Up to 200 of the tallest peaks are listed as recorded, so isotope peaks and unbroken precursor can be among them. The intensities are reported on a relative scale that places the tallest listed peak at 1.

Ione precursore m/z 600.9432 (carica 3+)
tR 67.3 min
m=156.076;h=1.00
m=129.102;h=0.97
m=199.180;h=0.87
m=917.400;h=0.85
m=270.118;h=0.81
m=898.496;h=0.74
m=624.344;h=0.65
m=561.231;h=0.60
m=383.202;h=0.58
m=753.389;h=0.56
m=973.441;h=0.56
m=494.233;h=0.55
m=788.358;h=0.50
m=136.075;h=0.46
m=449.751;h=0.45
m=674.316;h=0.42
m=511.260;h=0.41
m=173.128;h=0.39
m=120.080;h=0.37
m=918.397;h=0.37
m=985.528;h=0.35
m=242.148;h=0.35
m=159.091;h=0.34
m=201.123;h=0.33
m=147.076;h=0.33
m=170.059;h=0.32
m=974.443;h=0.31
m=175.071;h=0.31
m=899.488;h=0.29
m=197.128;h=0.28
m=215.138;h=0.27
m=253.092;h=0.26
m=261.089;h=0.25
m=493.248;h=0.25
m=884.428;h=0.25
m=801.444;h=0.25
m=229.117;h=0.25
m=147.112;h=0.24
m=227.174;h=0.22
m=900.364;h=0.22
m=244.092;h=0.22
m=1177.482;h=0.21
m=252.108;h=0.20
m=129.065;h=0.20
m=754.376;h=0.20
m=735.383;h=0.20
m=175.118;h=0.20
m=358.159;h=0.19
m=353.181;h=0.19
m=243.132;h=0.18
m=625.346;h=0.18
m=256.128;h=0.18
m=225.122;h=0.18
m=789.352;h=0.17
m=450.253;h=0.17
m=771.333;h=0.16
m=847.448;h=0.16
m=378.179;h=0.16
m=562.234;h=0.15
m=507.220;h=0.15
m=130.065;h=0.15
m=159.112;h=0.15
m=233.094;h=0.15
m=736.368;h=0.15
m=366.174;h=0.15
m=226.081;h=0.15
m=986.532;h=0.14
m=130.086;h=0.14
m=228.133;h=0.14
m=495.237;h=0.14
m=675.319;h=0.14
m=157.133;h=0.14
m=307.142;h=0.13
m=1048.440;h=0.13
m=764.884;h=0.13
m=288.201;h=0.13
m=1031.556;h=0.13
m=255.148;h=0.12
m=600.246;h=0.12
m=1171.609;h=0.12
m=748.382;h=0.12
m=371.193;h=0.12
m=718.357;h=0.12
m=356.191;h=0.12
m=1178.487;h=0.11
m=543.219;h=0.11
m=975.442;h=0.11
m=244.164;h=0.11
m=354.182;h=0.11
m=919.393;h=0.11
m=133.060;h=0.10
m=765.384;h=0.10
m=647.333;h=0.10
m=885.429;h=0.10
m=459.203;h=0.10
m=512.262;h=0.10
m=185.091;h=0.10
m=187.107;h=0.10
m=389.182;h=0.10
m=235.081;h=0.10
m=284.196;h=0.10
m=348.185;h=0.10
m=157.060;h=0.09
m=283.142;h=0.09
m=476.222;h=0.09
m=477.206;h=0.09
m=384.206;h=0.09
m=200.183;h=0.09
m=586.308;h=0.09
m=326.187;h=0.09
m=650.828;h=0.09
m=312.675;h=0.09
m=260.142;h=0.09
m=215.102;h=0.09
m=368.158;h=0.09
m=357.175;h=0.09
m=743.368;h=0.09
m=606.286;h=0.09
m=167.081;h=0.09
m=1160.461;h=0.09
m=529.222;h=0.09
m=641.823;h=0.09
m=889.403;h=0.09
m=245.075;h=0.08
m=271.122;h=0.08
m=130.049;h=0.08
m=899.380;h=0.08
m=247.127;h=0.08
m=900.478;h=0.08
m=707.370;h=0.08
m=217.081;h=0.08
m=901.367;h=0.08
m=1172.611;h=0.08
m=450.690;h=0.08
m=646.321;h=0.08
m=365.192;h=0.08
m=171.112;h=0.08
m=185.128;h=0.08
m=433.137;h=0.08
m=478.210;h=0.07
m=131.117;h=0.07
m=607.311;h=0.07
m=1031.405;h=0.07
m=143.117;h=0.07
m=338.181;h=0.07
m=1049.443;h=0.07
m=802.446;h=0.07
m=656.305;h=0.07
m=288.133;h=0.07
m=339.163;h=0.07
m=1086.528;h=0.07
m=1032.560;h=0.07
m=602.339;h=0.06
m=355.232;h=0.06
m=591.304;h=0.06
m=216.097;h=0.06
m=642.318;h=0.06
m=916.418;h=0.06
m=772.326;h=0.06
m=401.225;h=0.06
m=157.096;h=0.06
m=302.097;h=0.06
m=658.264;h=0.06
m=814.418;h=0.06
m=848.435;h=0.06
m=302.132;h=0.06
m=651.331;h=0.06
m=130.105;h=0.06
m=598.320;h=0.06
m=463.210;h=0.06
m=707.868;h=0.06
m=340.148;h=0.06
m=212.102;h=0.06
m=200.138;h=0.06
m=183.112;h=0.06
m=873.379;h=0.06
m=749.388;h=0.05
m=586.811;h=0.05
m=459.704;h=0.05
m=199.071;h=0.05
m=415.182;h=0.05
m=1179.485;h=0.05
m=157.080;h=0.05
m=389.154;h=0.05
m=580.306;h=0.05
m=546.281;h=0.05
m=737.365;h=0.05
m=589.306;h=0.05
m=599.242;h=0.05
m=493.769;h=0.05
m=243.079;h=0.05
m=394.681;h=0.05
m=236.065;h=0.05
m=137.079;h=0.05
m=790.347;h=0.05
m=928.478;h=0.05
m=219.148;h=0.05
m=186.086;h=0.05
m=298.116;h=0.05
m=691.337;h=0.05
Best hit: KMEGDLNEMEIQLNH (confidence 0.99)
Modifications: none; Monoisotopic mass: 1799.8182 Da; Error: -5.8 ppm; Intensity explained: 38%; Cleavages seen: 12 of 14; Termini: one end was not made by the enzyme; Order not fixed by the main ion series: K1-M2, G4-D5
Assigned peaks: 156.076 y1, 157.080 y1 13C, 252.108 y2-H2O, 253.092 y2-NH3, 260.142 b2, 270.118 y2, 271.122 y2 13C, 302.097 int. EGD, 312.675 y5(2+), 339.163 int. LNE-H2O, 353.181 int. EIQ-H2O, 355.232 int. IQL, 356.191 int. QLN, 357.175 int. LNE, 365.192 y3-H2O, 366.174 y3-NH3, 371.193 int. EIQ, 383.202 y3, 384.206 y3 13C, 389.182 b3, 394.681 b7(2+), 415.182 int. EGDL, 433.137 int. MEGD, 450.690 b8-NH3(2+), 459.203 b8(2+), 459.704 b8(2+) 13C, 493.248 y4-H2O, 494.233 y4-NH3, 495.237 y4-NH3 13C, 511.260 y4, 512.262 y4 13C, 543.219 b5-H2O, 561.231 b5, 562.234 b5 13C, 624.344 y5, 625.346 y5 13C, 646.321 a6, 656.305 b6-H2O, 674.316 b6, 675.319 b6 13C, 735.383 y6-H2O, 753.389 y6, 771.333 b7-NH3, 788.358 b7, 884.428 y7, 885.429 y7 13C, 889.403 a8, 917.400 b8, 918.397 b8 13C, 919.393 b8 13C2, 1031.405 b9-NH3, 1048.440 b9, 1049.443 b9 13C, 1160.461 b10-NH3, 1177.482 b10, 1178.487 b10 13C, 1179.485 b10 13C2

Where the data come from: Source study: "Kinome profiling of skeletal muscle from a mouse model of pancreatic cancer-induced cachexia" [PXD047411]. Organism: Mus musculus. Conditions of this sample: strain: C57BL/6J; material: quadriceps muscle; extract: multiplexed kinase inhibitor bead enrichment. Proteins were proteolysed with trypsin. Instrument: Q Exactive HF; fragmentation: HCD.